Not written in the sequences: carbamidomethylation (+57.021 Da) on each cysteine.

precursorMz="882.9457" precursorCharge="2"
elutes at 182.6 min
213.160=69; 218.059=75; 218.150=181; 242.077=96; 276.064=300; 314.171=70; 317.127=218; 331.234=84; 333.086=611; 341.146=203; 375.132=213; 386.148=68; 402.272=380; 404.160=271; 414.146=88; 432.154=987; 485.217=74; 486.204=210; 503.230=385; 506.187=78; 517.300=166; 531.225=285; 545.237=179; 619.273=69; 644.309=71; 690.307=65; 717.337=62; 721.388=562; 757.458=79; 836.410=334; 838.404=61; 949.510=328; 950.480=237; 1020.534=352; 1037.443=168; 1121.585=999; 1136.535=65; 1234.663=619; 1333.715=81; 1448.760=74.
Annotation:
m/z 213.160: int(VI)
m/z 218.059: int(GC)
m/z 218.150: y2
m/z 276.064: int(CD)
m/z 317.127: b3
m/z 331.234: y3
m/z 333.086: int(GCD)
m/z 375.132: int(CDV)
m/z 402.272: y4
m/z 404.160: a4
m/z 414.146: b4-H2O
m/z 432.154: b4
m/z 503.230: a5
m/z 517.300: y5
m/z 531.225: b5
m/z 644.309: b6
m/z 721.388: y7
m/z 836.410: y8
m/z 949.510: y9
m/z 1020.534: y10
m/z 1121.585: y11
m/z 1234.663: y12
m/z 1448.760: y14
Leading candidate: VGCDVITAIDGFDALAK
How sure: near certain
Calculated monoisotopic mass: 1763.8764 Da | Precursor error: +0.3 ppm | Matched intensity: 80% | Bonds covered: 12 of 16 | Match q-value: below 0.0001 | Species: Pseudomonas aeruginosa | Stretches of unproven order: V1-C3, G11-F12, A16-K17

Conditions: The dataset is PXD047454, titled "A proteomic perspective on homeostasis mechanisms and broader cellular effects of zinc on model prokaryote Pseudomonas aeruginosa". The analysed material came from Pseudomonas aeruginosa PAO1. Recorded for this sample: material: cells; medium: M9 minimal medium; time: 16 h (mid-log phase). The proteins underwent trypsin digestion. MS/MS acquired on Q Exactive.